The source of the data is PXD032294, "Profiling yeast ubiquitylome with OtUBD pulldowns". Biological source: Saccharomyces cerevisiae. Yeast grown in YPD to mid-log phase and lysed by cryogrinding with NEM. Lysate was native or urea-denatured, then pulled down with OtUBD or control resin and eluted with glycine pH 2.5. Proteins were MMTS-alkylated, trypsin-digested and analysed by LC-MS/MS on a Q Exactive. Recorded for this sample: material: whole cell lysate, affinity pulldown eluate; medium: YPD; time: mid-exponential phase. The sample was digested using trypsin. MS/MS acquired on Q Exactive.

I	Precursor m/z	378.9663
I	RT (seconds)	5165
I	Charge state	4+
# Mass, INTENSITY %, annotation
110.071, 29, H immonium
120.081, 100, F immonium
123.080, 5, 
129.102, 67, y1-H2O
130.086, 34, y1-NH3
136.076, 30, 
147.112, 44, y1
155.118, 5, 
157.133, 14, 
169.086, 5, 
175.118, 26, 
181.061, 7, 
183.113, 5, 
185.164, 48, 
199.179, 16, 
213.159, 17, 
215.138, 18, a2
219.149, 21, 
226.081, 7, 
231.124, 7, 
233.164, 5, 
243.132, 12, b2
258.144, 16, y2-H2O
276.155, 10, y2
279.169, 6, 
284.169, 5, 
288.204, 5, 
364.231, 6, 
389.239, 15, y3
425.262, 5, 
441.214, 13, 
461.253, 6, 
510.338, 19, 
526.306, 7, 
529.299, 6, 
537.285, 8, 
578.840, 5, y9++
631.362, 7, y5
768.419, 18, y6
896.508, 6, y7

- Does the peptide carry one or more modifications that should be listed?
  The answer is no.

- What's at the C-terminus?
  K, that is, lysine.

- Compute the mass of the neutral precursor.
  The value is 1511.836 Da, the product of (m/z − 1.00728) and 4.

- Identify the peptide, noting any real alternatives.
  IENFIKHEILEK, confident, 99%